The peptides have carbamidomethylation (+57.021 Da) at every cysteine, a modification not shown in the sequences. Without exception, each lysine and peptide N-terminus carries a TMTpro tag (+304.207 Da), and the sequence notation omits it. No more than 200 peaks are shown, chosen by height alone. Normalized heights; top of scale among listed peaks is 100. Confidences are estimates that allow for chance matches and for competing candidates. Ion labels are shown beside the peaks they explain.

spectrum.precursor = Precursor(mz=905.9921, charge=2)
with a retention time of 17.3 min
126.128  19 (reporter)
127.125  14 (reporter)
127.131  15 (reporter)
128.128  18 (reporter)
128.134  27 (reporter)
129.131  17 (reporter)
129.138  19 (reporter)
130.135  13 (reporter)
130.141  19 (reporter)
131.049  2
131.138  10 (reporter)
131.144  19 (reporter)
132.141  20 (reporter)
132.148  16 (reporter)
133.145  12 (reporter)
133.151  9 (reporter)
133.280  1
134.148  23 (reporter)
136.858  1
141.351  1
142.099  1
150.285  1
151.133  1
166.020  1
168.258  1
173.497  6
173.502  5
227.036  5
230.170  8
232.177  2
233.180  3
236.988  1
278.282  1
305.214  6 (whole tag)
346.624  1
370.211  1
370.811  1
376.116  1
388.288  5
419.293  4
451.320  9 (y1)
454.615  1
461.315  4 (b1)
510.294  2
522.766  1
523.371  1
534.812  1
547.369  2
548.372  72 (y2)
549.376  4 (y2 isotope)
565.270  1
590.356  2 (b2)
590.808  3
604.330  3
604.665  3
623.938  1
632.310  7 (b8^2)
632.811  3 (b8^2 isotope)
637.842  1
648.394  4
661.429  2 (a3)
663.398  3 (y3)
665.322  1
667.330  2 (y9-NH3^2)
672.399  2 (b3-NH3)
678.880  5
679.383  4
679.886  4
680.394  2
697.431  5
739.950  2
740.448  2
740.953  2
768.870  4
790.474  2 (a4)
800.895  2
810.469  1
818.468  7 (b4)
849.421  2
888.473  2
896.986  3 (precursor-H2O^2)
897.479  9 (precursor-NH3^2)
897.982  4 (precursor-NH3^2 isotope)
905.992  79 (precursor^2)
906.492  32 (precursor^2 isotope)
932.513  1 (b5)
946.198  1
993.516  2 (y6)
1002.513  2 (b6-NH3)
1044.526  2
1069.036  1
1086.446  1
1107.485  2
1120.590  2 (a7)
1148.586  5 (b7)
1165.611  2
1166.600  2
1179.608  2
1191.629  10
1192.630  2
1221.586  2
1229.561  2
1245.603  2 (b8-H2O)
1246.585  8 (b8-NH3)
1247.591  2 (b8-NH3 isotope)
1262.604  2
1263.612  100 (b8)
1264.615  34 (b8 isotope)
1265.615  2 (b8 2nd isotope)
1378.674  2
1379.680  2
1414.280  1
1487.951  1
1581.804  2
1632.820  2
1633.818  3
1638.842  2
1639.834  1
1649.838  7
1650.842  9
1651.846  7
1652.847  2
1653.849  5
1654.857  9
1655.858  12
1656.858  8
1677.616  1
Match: REVENSEDPK (99%)
Mods: only the fixed ones | Chemical formula: C64[13C]14H129N17[15N]4O27 | Precursor mass error: -1.2 ppm | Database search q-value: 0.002 | Protein match: Vinculin (Vcl, P85972) | Protein positions: 769-778 | Organism: Rattus norvegicus

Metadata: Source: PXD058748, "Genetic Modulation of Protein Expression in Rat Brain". Source organism: Rattus norvegicus. Sample conditions: material: whole brain. Proteolytic enzyme: trypsin. Instrument used: Orbitrap Fusion. Fragmentation used: HCD.